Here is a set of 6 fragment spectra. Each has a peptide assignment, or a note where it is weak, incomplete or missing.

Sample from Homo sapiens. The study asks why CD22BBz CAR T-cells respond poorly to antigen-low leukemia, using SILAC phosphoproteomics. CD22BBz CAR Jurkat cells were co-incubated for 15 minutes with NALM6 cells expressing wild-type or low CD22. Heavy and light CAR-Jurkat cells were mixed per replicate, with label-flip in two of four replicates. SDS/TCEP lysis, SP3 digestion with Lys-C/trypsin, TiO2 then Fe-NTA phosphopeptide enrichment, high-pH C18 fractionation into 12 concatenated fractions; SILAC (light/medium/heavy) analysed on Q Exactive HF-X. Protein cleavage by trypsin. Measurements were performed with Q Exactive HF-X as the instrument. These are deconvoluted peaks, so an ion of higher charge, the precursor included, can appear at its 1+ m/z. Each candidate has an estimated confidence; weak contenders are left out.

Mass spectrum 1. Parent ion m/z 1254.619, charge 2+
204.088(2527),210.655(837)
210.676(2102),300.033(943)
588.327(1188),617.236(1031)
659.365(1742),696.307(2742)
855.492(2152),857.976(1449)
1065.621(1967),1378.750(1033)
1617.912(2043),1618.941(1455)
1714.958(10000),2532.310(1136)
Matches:
1. PMPTEGT[+79.9663]PPPLSGTPIPVPAYFR[+6.0201]: 40%
2. PMPT[+79.9663]EGTPPPLSGTPIPVPAYFR[+6.0201]: 20%
Precursor neutral mass: 2507.223 Da
Annotation (best match): y5 659.365, b7-H3PO4 696.307, y7 855.492, y16++ 857.976, y9 1065.621, y15 1617.912, y16 1714.958

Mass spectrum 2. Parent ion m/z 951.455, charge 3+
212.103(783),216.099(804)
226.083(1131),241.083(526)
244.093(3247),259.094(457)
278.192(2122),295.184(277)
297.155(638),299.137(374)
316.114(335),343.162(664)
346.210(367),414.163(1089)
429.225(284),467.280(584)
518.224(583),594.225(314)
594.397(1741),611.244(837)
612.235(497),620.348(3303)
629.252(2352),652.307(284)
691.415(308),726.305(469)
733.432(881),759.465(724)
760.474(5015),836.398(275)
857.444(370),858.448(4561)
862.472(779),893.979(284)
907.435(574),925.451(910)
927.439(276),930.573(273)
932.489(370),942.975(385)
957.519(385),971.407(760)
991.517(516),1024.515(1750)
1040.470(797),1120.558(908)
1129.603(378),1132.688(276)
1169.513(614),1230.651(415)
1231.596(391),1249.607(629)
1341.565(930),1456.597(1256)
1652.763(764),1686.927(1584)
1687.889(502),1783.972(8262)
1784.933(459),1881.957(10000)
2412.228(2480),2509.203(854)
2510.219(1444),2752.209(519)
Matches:
1. ENVPNSDSQPPPSC[+57.0215]LTTAVPS[+79.9663]PSK[+4.0251]PR[+6.0201]: 90%
Mods: carbamidomethylation on C14, phosphorylation on S21, a SILAC label on K24 and a heavy SILAC label on R26
Precursor neutral mass: 2851.343 Da
Annotation: internal-PN 212.103, a2 216.099, b2-H2O 226.083, b2 244.093, y2 278.192, internal-PNS 299.137, b3 343.162, internal-PNSD 414.163, y5 594.397, internal-PNSDSQ 629.252, y7-H3PO4 760.474, y7 858.448, y9-H3PO4 930.573, y8 957.519, b9 971.407, y10 1129.603, y11 1230.651, y16-H3PO4 1686.927, y17-H3PO4 1783.972, y17 1881.957, y23-H3PO4 2412.228, y23 2510.219

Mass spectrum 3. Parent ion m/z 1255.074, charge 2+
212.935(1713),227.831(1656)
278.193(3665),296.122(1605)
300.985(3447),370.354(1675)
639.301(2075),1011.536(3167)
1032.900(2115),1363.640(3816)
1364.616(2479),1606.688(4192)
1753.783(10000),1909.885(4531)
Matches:
1. ELEDLGVFNETEESNLNMYTR[+6.0201]: 60%
Precursor neutral mass: 2508.133 Da
Annotation: b6-H2O 639.301, y11 1363.640, y13 1606.688, y14 1753.783, y16 1909.885

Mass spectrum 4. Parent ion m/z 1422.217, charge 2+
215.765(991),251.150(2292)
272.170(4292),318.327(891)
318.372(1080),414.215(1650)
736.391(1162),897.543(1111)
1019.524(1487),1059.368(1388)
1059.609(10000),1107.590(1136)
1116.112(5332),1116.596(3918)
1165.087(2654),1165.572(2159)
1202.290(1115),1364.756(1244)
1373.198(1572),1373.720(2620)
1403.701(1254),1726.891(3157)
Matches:
1. LHYTPPLQS[+79.9663]PIIDNDPLLGQSPWR[+6.0201]: 80%
2. LHYT[+79.9663]PPLQSPIIDNDPLLGQSPWR[+6.0201]: 10%
Precursor neutral mass: 2842.419 Da
Annotation (best match): b2 251.150, b3 414.215, y6 736.391, b9-H3PO4 1019.524, y9 1059.609, y20-H3PO4++ 1116.112, b10-H3PO4 1116.596, y20++ 1165.087, y12 1403.701

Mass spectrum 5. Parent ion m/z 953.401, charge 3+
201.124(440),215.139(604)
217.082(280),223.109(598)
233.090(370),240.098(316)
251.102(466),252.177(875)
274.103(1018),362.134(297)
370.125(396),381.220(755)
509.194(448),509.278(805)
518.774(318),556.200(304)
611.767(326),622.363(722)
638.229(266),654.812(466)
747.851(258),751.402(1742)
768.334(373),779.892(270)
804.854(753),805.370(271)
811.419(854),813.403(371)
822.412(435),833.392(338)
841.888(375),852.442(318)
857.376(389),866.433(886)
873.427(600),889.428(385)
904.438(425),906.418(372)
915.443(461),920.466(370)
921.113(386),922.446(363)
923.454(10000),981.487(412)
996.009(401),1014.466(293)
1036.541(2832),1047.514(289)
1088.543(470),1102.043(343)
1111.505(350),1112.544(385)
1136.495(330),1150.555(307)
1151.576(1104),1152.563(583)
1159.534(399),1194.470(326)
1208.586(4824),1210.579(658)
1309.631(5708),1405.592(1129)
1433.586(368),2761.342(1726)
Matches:
1. YSEEESK[+4.0251]S[+79.9663]S[+79.9663]TSGITGDIGDELQEAR[+6.0201]: 20%
2. YSEEESK[+4.0251]S[+79.9663]ST[+79.9663]SGITGDIGDELQEAR[+6.0201]: 15%
3. YSEEESK[+4.0251]S[+79.9663]STS[+79.9663]GITGDIGDELQEAR[+6.0201]: 15%
4. YSEEESK[+4.0251]SS[+79.9663]T[+79.9663]SGITGDIGDELQEAR[+6.0201]: 10%
Precursor neutral mass: 2857.181 Da
Annotation (best match): internal-IT 215.139, internal-SE 217.082, a2 223.109, b2-H2O 233.090, b2 251.102, y2 252.177, internal-TGD 274.103, b3-H2O 362.134, y3 381.220, b4 509.194, y4 509.278, y9++ 518.774, y5 622.363, b5 638.229, y6 751.402, b7 857.376, y7 866.433, y8-NH3 906.418, y8 923.454, y9 1036.541, y10 1151.576, b10-H3PO4 1194.470, y11 1208.586, y12 1309.631

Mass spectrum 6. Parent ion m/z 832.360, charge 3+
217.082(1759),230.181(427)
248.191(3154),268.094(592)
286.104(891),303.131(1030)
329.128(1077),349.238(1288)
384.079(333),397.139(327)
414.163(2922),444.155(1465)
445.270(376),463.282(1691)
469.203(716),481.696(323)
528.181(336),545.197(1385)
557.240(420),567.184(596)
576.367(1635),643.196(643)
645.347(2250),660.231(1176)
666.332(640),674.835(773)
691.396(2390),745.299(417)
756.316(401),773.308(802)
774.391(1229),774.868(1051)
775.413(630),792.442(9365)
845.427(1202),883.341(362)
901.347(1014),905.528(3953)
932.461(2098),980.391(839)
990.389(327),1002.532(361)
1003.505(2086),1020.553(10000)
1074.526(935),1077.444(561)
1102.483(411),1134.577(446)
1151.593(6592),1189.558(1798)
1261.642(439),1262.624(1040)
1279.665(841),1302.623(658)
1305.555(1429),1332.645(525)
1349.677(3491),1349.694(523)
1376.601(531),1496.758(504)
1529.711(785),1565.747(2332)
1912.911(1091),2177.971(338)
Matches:
1. TATC[+57.0215]HSSSS[+79.9663]PPIDAASAEPYGFR[+6.0201]: 70%
2. TATC[+57.0215]HSSS[+79.9663]SPPIDAASAEPYGFR[+6.0201]: 20%
Precursor neutral mass: 2494.058 Da
Annotation (best match): y5 645.347, b7 745.299, b15-H2O++ 773.308, y6 774.391, y7 845.427, b9-H3PO4 901.347, y8 932.461, y9 1003.505, y10 1074.526, y20-H2O++ 1102.483, y11 1189.558, y12 1302.623, y14 1496.758, y15-H3PO4 1565.747